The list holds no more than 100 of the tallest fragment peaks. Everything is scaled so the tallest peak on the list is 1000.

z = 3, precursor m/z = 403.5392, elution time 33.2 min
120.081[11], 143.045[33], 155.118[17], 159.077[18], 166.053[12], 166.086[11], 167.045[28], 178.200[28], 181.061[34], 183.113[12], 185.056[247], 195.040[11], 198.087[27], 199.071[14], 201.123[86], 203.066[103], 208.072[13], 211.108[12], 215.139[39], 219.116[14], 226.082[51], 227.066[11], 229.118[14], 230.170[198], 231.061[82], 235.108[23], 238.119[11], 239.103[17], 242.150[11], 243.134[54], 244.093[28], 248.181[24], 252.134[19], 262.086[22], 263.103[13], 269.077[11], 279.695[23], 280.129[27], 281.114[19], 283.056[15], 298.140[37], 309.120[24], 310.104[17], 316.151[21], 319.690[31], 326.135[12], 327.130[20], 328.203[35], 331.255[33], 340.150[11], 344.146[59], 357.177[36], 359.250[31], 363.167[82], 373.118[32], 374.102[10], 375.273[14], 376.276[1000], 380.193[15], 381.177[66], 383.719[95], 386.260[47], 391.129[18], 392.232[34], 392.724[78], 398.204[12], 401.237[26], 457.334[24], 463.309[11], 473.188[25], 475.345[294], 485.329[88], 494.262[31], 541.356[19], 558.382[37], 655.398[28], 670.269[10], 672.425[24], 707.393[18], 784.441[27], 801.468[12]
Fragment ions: 201.123: int. DI-CO, 203.066: a2, 215.139: int. IE-CO, 226.082: int. EN-H2O, 229.118: int. DI, 230.170: cleaved tag, 231.061: b2, 243.134: int. IE, 244.093: int. EN, 262.086: int. NM[Oxidation], 316.151: a3, 326.135: b3-H2O, 344.146: b3, 357.177: int. IEN, 359.250: y1-NH3, 373.118: int. ENM[Oxidation]-H2O, 376.276: y1, 391.129: int. ENM[Oxidation], 457.334: y2-H2O, 473.188: b4, 475.345: y2, 558.382: y3-CH4SO, 670.269: b6-CH4SO, 672.425: y4-CH4SO, 801.468: y5-CH4SO
Suggested sequence: DDIENM[Oxidation]VK[TMT6plex]
Confidence: confident, 99%
Runners-up: none in contention
Mods: oxidation on M6 and a TMT 6/10/11-plex tag on K8; Monoisotopic mass: 1207.5957 Da; Intensity explained: 58%; Protein's organism: Mus musculus; Order taken from the database: N5-M6

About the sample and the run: The specimen is from Mus musculus. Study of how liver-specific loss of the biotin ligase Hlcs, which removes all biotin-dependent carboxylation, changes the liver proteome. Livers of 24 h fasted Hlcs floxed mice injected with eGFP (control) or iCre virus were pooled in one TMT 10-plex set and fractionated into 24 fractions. Liver lysed in 8 M urea/TEAB, digested with LysC and trypsin, TMT 10-plex labelled, basic pH reverse-phase fractionation into 24 fractions, each run 2 h on Easy nLC 1200 with Orbitrap Fusion Lumos, HCD MS2. Sample conditions: run type: fraction series; material: liver; genotype: Hlcs floxed; time: 24 h fasted; tmt mix: eGFP-injected control and iCre-injected Hlcs liver knockout; fraction: 19. The peptides come from proteins digested with trypsin. Instrument: Orbitrap Fusion Lumos; fragmentation: HCD.